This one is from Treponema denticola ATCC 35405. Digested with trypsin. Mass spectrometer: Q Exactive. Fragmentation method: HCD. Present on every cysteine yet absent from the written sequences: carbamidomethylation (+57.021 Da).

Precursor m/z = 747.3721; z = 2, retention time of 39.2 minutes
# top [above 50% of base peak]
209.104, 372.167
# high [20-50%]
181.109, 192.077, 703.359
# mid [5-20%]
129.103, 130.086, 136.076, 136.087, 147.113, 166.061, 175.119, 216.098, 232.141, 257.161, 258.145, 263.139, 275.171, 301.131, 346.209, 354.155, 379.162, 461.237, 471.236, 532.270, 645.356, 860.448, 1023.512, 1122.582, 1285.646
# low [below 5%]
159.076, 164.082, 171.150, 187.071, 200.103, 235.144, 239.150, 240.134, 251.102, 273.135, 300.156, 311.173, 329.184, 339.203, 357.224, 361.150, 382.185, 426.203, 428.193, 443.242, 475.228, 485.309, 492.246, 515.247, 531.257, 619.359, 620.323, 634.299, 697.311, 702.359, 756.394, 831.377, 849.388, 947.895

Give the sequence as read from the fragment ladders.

Precursor m/z = 747.3721, charge = 2+, neutral mass = 1492.730 Da.

y series read C-terminus first; origin at water plus a proton (19.018):
y1 147.113: +128.095 = K
y2 275.171: +128.058 = Q
y3 346.209: +71.038 = A
y4 461.237: +115.028 = D
y5 532.270: +71.033 = A
y6 645.356: +113.086 = L/I
y8 860.448: +215.092 = a mass that would fit N + T, or Q + S
y9 1023.512: +163.064 = Y
y10 1122.582: +99.070 = V
y11 1285.646: +163.064 = Y
End of the y ladder to MH+: 208.09 = a mass that would fit A + H

b series, reading in from the N-terminus, initial value a proton (1.007):
b2 209.104: +208.097 = a mass that would fit A + H
b3 372.167: +163.063 = Y
b4 471.236: +99.069 = V
b5 634.299: +163.063 = Y
b7 849.388: +215.089 = a mass that would fit N + T, or Q + S

So far the sequence reads {208.097}YVY{215.089}LADAQK, with masses in place of the unread parts. I and L are not distinguished.

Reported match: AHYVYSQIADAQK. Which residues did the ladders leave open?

The gap of 208.097 is AH, calculated 208.096.
The gap of 215.089 is SQ, calculated 215.091.
Its calculated mass is 1492.731 Da, and the precursor gives 1492.730.

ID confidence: 99%
Fragment matches: 129.103 (y1-H2O), 130.086 (y1-NH3), 136.076 (imm(Y)), 147.113 (y1), 159.076 (internal AD-CO), 181.109 (a2), 187.071 (internal AD), 200.103 (internal AQ), 209.104 (b2), 216.098 (internal SQ), 235.144 (internal YV-CO), 251.102 (internal YS), 257.161 (y2-H2O), 258.145 (y2-NH3), 263.139 (internal YV), 273.135 (internal HY-CO), 275.171 (y2), 300.156 (internal IAD), 301.131 (internal HY), 329.184 (y3-NH3), 346.209 (y3), 354.155 (b3-H2O), 361.150 (internal YSQ-H2O), 372.167 (b3), 379.162 (internal YSQ), 426.203 (internal YVY), 443.242 (a4), 461.237 (y4), 471.236 (b4), 492.246 (internal YSQI), 515.247 (y5-NH3), 532.270 (y5), 634.299 (b5), 645.356 (y6), 756.394 (y7-NH3), 831.377 (b7-H2O), 849.388 (b7), 860.448 (y8), 1023.512 (y9), 1122.582 (y10), 1285.646 (y11)